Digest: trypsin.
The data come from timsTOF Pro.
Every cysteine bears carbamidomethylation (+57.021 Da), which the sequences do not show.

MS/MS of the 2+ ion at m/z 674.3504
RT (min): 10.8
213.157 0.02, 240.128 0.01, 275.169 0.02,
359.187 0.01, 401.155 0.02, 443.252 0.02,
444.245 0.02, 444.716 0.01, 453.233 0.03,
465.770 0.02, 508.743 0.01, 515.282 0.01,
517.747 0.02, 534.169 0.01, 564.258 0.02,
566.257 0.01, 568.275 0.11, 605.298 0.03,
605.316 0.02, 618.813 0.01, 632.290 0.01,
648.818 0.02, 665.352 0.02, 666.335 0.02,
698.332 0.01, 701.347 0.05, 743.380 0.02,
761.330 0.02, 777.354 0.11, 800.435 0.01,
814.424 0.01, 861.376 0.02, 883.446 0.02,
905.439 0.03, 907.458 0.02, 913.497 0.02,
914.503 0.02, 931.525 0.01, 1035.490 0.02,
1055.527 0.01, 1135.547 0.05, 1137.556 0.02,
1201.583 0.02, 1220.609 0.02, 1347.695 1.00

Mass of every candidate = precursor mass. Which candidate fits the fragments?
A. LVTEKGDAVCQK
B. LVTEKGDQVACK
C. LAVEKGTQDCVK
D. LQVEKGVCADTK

Choice A, LVTEKGDAVCQK.

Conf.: 99%
Peak labels:
m/z 275.169: y2
m/z 605.316: y5
m/z 777.354: y7
m/z 905.439: y8
m/z 453.233: y8^2
m/z 517.747: y9^2
m/z 1135.547: y10
m/z 568.275: y10^2
m/z 213.157: b2
m/z 443.252: b4
m/z 743.380: b7
m/z 814.424: b8
m/z 913.497: b9
m/z 1201.583: b11
m/z 444.716: y8-NH3^2
m/z 508.743: y9-H2O^2
m/z 1055.527: b10-H2O
m/z 665.352: prec-H2O^2
m/z 1347.695: prec
m/z 914.503: b9+i